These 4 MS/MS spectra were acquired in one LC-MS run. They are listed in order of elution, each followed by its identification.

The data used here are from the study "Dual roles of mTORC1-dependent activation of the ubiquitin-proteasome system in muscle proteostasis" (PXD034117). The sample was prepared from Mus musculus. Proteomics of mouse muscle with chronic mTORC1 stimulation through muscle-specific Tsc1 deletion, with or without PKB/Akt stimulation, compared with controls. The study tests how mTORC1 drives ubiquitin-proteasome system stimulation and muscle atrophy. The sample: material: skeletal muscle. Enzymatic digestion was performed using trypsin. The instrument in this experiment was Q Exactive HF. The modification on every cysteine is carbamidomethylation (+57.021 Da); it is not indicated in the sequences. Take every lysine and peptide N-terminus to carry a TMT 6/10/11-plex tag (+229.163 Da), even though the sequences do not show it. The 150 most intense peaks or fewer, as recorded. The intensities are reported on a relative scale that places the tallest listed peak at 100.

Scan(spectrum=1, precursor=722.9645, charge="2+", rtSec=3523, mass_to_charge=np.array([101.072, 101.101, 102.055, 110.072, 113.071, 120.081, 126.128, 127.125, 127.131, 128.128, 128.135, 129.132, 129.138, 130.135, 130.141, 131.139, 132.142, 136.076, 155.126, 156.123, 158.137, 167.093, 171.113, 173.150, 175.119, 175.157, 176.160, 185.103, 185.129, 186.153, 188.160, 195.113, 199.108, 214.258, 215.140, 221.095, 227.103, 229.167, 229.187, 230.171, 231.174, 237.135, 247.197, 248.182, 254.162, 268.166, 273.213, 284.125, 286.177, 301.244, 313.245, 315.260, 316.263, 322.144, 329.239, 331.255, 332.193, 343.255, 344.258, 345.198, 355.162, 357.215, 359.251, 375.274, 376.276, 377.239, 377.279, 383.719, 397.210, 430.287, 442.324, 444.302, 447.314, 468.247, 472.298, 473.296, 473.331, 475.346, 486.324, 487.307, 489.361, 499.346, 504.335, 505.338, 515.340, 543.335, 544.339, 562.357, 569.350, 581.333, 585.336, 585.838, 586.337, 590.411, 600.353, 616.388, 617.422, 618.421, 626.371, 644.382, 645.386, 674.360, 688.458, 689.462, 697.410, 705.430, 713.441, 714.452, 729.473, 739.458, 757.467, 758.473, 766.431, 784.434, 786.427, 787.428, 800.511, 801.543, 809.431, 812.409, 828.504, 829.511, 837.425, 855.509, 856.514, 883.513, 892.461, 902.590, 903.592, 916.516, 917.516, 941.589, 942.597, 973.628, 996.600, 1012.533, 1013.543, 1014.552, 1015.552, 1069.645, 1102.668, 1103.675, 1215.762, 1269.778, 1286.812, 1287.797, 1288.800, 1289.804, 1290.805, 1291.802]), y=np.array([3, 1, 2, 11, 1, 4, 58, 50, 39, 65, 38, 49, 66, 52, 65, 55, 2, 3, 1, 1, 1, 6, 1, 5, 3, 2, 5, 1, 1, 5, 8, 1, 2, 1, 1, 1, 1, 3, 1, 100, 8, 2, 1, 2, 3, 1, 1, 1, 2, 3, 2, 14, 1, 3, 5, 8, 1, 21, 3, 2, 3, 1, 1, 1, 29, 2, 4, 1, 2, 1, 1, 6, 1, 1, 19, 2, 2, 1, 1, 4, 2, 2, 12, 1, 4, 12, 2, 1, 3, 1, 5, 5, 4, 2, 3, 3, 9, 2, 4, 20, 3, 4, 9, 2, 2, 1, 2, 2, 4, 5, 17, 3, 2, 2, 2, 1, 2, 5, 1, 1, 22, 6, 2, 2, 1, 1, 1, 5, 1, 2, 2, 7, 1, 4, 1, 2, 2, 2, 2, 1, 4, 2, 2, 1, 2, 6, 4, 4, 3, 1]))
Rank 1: LEATLALQK (prob. 0.99)
Calculated monoisotopic mass: 1443.9067 Da
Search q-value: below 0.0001
Fragment ions: 101.072 imm. Q, 102.055 imm. E, 126.128 reporter ion, 127.125 reporter ion, 127.131 reporter ion, 128.128 reporter ion, 128.135 reporter ion, 129.132 reporter ion, 129.138 reporter ion, 130.135 reporter ion, 130.141 reporter ion, 131.139 reporter ion, 132.142 reporter ion M+1, 185.129 LA internal, 215.140 TL internal, 230.171 cleaved tag, 231.174 cleaved tag M+1, 268.166 ATL-H2O internal, 286.177 ATL internal, 315.260 a1, 316.263 a1 M+1, 343.255 b1, 344.258 b1 M+1, 357.215 ATLA internal, 359.251 y1-NH3, 376.276 y1, 377.279 y1 M+1, 444.302 a2, 472.298 b2, 486.324 y2-H2O, 504.335 y2, 505.338 y2 M+1, 515.340 a3, 543.335 b3, 544.339 b3 M+1, 616.388 a4, 617.422 y3, 618.421 y3 M+1, 626.371 b4-H2O, 644.382 b4, 645.386 b4 M+1, 688.458 y4, 689.462 y4 M+1, 714.452 p-NH3++, 729.473 a5, 739.458 b5-H2O, 757.467 b5, 758.473 b5 M+1, 800.511 a6, 801.543 y5, 828.504 b6, 829.511 b6 M+1, 902.590 y6, 903.592 y6 M+1, 941.589 b7, 942.597 b7 M+1, 973.628 y7, 1069.645 b8, 1102.668 y8, 1103.675 y8 M+1

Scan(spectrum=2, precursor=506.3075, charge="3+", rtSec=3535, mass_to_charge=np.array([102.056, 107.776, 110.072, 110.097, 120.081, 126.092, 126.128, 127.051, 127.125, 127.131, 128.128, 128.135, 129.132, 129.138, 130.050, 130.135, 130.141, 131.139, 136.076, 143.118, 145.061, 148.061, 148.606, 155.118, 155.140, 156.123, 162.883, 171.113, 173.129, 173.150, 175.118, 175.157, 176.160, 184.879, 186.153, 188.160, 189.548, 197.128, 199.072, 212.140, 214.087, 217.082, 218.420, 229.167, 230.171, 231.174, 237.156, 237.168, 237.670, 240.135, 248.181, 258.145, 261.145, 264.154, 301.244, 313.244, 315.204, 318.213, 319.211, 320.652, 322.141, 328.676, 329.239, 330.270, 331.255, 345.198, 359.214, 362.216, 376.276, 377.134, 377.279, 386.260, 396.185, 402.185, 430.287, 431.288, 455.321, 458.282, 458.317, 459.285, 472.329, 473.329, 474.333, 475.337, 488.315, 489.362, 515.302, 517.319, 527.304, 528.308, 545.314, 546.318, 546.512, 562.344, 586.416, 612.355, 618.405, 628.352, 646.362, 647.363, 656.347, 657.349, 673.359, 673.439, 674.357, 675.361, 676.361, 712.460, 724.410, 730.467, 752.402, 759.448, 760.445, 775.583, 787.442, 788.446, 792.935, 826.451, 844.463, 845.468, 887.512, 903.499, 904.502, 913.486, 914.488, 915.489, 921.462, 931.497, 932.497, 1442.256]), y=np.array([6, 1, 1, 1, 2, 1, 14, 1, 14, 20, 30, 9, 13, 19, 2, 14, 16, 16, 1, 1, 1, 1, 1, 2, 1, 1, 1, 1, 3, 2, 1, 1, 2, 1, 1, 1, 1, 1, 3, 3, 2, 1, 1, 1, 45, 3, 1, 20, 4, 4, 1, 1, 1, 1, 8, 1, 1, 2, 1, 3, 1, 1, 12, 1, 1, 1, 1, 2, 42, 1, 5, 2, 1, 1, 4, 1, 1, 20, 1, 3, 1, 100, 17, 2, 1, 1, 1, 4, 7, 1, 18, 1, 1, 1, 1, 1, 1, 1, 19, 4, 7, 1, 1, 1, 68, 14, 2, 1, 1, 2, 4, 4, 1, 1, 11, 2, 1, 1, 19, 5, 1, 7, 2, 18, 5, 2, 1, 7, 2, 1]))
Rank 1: VESELGSLPK (prob. 0.99)
Calculated monoisotopic mass: 1515.8914 Da
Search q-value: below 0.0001
Fragment ions: 102.056 imm. E, 126.128 reporter ion, 127.051 GS-H2O internal, 127.125 reporter ion, 127.131 reporter ion, 128.128 reporter ion, 128.135 reporter ion, 129.132 reporter ion, 129.138 reporter ion, 130.135 reporter ion, 130.141 reporter ion, 131.139 reporter ion, 143.118 LG-CO internal, 145.061 GS internal, 171.113 LG internal, 199.072 ES-H2O internal, 217.082 ES internal, 230.171 cleaved tag, 231.174 cleaved tag M+1, 237.168 y2++, 237.670 y2++ M+1, 240.135 LGS-H2O internal, 258.145 LGS internal, 301.244 a1, 329.239 b1, 376.276 y1, 377.279 y1 M+1, 430.287 a2, 431.288 a2 M+1, 455.321 y2-H2O, 458.282 b2, 459.285 b2 M+1, 473.329 y2, 474.333 y2 M+1, 475.337 y2 M+2, 517.319 a3, 527.304 b3-H2O, 528.308 b3-H2O M+1, 545.314 b3, 546.318 b3 M+1, 586.416 y3, 646.362 a4, 647.363 a4 M+1, 656.347 b4-H2O, 657.349 b4-H2O M+1, 674.357 b4, 675.361 b4 M+1, 676.361 b4 M+2, 712.460 y5-H2O, 730.467 y5, 759.448 a5, 760.445 a5 M+1, 787.442 b5, 788.446 b5 M+1, 826.451 b6-H2O, 844.463 b6, 845.468 b6 M+1, 903.499 a7, 904.502 a7 M+1, 913.486 b7-H2O, 914.488 b7-H2O M+1, 915.489 b7-H2O M+2, 931.497 b7, 932.497 b7 M+1

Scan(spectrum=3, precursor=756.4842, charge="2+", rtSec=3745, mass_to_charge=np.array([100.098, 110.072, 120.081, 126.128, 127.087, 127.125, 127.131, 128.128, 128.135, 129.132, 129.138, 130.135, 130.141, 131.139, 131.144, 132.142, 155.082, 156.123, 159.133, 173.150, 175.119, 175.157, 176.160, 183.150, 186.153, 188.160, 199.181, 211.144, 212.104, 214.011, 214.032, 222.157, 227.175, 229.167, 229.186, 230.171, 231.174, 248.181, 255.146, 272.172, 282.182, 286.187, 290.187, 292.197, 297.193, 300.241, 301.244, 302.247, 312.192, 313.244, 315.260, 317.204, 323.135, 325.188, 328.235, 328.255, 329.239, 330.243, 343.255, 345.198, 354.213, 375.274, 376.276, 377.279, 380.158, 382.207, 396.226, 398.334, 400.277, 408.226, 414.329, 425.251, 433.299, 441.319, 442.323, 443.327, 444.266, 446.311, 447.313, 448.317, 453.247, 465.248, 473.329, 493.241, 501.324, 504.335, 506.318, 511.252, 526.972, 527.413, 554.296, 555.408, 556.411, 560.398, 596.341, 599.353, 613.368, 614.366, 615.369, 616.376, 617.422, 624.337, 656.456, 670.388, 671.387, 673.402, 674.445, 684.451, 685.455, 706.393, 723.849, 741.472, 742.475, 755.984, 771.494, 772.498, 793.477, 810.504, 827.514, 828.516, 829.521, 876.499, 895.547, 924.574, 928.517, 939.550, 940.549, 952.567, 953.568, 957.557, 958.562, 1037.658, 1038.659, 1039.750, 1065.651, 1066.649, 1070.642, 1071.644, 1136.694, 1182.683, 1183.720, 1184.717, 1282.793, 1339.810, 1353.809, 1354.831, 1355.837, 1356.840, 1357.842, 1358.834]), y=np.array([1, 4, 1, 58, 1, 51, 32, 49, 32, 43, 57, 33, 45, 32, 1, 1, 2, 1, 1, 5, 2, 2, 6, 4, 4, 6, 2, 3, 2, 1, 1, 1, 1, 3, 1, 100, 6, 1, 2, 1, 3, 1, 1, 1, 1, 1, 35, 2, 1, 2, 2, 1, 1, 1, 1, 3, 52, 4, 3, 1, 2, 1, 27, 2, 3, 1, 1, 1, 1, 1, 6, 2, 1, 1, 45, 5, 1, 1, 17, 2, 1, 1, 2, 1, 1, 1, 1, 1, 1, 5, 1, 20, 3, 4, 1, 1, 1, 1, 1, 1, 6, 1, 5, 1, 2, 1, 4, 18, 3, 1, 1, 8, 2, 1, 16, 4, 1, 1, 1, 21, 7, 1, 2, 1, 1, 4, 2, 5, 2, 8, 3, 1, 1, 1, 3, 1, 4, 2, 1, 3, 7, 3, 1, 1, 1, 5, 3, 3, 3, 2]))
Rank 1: VLLEGPGGLAK (prob. 0.99)
Calculated monoisotopic mass: 1510.9489 Da
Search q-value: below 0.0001
Fragment ions: 126.128 reporter ion, 127.087 GP-CO internal, 127.125 reporter ion, 127.131 reporter ion, 128.128 reporter ion, 128.135 reporter ion, 129.132 reporter ion, 129.138 reporter ion, 130.135 reporter ion, 130.141 reporter ion, 131.139 reporter ion, 131.144 reporter ion, 132.142 reporter ion M+1, 155.082 GP internal, 199.181 LL-CO internal, 212.104 GPG internal, 227.175 LL internal, 230.171 cleaved tag, 231.174 cleaved tag M+1, 301.244 a1, 302.247 a1 M+1, 325.188 PGGL internal, 329.239 b1, 330.243 b1 M+1, 376.276 y1, 377.279 y1 M+1, 396.226 PGGLA internal, 414.329 a2, 442.323 b2, 443.327 b2 M+1, 447.313 y2, 448.317 y2 M+1, 527.413 a3, 555.408 b3, 556.411 b3 M+1, 560.398 y3, 617.422 y4, 656.456 a4, 674.445 y5, 684.451 b4, 685.455 b4 M+1, 741.472 b5, 742.475 b5 M+1, 771.494 y6, 772.498 y6 M+1, 828.516 y7, 829.521 y7 M+1, 895.547 b7, 924.574 a8, 939.550 y8-H2O, 940.549 y8-H2O M+1, 952.567 b8, 953.568 b8 M+1, 957.557 y8, 958.562 y8 M+1, 1037.658 a9, 1038.659 a9 M+1, 1065.651 b9, 1066.649 b9 M+1, 1070.642 y9, 1071.644 y9 M+1, 1136.694 b10, 1183.720 y10, 1184.717 y10 M+1

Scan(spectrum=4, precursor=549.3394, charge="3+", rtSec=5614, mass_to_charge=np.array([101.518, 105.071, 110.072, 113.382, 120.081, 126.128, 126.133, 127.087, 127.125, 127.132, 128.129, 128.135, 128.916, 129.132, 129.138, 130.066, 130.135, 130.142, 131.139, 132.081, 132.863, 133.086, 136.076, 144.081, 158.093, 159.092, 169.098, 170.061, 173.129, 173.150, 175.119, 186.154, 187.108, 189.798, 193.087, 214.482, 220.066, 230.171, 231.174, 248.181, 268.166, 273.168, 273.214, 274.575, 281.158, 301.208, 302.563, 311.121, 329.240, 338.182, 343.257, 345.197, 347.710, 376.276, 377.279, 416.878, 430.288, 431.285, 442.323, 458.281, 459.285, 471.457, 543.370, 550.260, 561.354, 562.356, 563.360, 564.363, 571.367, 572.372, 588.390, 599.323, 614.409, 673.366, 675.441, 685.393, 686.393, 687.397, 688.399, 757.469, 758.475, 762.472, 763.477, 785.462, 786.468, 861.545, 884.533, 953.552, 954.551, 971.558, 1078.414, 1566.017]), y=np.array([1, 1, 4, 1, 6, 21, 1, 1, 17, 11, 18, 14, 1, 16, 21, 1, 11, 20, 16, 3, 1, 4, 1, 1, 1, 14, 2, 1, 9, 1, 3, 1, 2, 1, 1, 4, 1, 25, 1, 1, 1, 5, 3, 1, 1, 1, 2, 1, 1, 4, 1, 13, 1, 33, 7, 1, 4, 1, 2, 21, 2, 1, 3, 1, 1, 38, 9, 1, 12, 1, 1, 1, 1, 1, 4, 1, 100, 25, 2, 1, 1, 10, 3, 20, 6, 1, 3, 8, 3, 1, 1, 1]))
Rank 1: DLIDVVSLWK (prob. 0.99)
Calculated monoisotopic mass: 1644.9856 Da
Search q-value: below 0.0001
Fragment ions: 126.128 reporter ion, 126.133 reporter ion, 127.125 reporter ion, 127.132 reporter ion, 128.129 reporter ion, 128.135 reporter ion, 129.132 reporter ion, 129.138 reporter ion, 130.135 reporter ion, 130.142 reporter ion, 131.139 reporter ion, 159.092 imm. W, 169.098 VS-H2O internal, 187.108 VS internal, 230.171 cleaved tag, 231.174 cleaved tag M+1, 273.168 y2-NH3++, 345.197 b1, 376.276 y1, 377.279 y1 M+1, 430.288 a2, 458.281 b2, 459.285 b2 M+1, 543.370 a3, 562.356 y2, 563.360 y2 M+1, 564.363 y2 M+2, 571.367 b3, 572.372 b3 M+1, 675.441 y3, 686.393 b4, 687.397 b4 M+1, 688.399 b4 M+2, 757.469 a5, 758.475 a5 M+1, 762.472 y4, 763.477 y4 M+1, 785.462 b5, 786.468 b5 M+1, 861.545 y5, 884.533 b6, 953.552 b7-H2O, 954.551 b7-H2O M+1, 971.558 b7